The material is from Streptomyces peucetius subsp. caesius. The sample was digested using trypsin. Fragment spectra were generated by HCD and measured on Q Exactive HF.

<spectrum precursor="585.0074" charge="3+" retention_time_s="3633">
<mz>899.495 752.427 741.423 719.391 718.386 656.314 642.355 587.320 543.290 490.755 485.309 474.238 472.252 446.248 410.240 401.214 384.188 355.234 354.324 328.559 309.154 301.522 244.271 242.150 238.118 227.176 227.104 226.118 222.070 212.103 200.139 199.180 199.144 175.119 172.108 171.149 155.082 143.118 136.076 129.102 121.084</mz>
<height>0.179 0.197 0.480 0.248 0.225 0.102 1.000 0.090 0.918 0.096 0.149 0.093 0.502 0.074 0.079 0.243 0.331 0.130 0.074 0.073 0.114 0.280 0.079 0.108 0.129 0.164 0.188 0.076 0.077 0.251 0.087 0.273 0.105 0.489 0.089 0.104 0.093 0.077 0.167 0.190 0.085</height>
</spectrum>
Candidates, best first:
1. LLQAPGTAFLVVAAPER (high)
Precursor error: +4.0 ppm | Intensity explained: 69% | Backbone bonds with an ion: 10 of 16 | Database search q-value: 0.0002 | Protein: ArsA family ATPase (OGH68_20020, A0ABY6IC39) | Protein positions: 262-278 | Species: Streptomyces peucetius | Neutral mass: 1752.000 Da
Labelled peaks: int(PG) at 155.082; int(VV-28) at 171.149; y1 at 175.119; int(VV) at 199.144; a2 at 199.180; int(APG) at 226.118; int(PE) at 227.104; b2 at 227.176; int(LQ) at 242.150; b3 at 355.234; y3-17 at 384.188; y3 at 401.214; int(LQAP) at 410.240; y4 at 472.252; int(PGTAF) at 474.238; y5 at 543.290; int(PGTAFL) at 587.320; y6 at 642.355; y7 at 741.423; b8 at 752.427; b9 at 899.495